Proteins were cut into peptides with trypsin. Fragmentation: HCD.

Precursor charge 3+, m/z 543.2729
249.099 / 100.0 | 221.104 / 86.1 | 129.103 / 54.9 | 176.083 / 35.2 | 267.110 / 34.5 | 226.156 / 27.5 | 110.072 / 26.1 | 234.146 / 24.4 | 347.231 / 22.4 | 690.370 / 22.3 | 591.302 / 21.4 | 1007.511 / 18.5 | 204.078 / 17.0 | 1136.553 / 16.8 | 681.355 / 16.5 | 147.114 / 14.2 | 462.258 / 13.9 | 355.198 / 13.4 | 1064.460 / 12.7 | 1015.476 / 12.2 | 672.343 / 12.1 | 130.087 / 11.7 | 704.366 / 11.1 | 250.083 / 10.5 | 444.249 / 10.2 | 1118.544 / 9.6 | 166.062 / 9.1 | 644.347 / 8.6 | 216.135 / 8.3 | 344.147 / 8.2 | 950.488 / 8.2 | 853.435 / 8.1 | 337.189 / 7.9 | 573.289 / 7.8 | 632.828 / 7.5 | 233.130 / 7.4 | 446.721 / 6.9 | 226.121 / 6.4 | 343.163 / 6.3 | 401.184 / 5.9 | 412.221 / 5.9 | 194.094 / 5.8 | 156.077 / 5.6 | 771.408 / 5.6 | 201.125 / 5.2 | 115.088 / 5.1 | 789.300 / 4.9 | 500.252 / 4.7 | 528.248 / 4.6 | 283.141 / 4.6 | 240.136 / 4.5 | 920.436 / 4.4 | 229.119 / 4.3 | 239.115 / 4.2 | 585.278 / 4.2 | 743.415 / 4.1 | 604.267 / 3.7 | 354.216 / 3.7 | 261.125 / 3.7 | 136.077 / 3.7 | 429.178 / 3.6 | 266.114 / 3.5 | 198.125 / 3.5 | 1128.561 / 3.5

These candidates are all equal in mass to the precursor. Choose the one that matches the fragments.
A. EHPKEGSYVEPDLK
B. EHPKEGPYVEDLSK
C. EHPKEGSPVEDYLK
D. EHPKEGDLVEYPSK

Result: B, EHPKEGPYVEDLSK.

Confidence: 99%
Peak annotations: 147.11 -> y1 | 234.15 -> y2 | 347.23 -> y3 | 462.26 -> y4 | 591.30 -> y5 | 690.37 -> y6 | 853.44 -> y7 | 950.49 -> y8 | 1007.51 -> y9 | 1136.55 -> y10 | 632.83 -> y11++ | 681.36 -> y12++ | 267.11 -> b2 | 129.10 -> y1-H2O | 130.09 -> y1-NH3 | 216.14 -> y2-H2O | 444.25 -> y4-H2O | 573.29 -> y5-H2O | 1118.54 -> y10-H2O | 672.34 -> y12-H2O++ | 249.10 -> b2-H2O | 920.44 -> b8-H2O | 239.12 -> a2 | 201.13 -> internal LS | 226.16 -> internal PK | 229.12 -> internal VE | 233.13 -> internal PY-CO | 261.13 -> internal PY | 337.19 -> internal PKE-H2O | 344.15 -> internal VED | 355.20 -> internal PKE | 412.22 -> internal PKEG | 604.27 -> internal PYVED | 110.07 -> Imm-H | 136.08 -> Imm-Y